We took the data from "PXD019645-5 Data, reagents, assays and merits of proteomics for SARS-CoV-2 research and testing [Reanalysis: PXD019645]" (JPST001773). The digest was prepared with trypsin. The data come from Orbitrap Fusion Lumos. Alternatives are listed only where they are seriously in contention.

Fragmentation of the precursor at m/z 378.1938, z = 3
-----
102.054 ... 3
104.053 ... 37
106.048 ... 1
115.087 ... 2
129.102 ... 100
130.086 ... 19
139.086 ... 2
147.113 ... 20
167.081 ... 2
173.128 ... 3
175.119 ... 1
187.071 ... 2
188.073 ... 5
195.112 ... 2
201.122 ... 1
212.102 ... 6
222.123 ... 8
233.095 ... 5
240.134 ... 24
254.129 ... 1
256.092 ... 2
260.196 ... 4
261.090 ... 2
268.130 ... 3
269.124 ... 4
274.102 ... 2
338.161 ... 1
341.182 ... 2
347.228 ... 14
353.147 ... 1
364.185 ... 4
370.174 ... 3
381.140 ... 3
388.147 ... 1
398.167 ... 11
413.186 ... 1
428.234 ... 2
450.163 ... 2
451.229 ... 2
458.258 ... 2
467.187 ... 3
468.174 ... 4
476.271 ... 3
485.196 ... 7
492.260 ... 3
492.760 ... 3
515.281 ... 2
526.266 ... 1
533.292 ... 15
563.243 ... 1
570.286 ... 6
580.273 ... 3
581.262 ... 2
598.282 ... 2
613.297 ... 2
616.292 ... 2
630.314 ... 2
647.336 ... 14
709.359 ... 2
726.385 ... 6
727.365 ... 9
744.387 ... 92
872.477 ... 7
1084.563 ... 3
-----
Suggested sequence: MENPKGESLK
Assignment confidence: near certain, 99%
PTMs: none | Elemental formula: C47H81N13O17S | Mass error: +0.1 ppm | Intensity explained: 48% | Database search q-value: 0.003 | Neutral mass: 1131.560 Da
Matched peaks: 129.102 -> y1-H2O, 104.053 -> M immonium, 147.113 -> y1, 130.086 -> y1-NH3, 533.292 -> y5, 347.228 -> y3, 872.477 -> y8, 233.095 -> a2, 260.196 -> y2, 492.760 -> y9-H2O++ isotope, 102.054 -> E immonium, 492.260 -> y9-H2O++, 476.271 -> y4, 274.102 -> int. GES, 256.092 -> int. GES-H2O, 458.258 -> y4-H2O, 515.281 -> y5-H2O, 428.234 -> y8-NH3++, 261.090 -> b2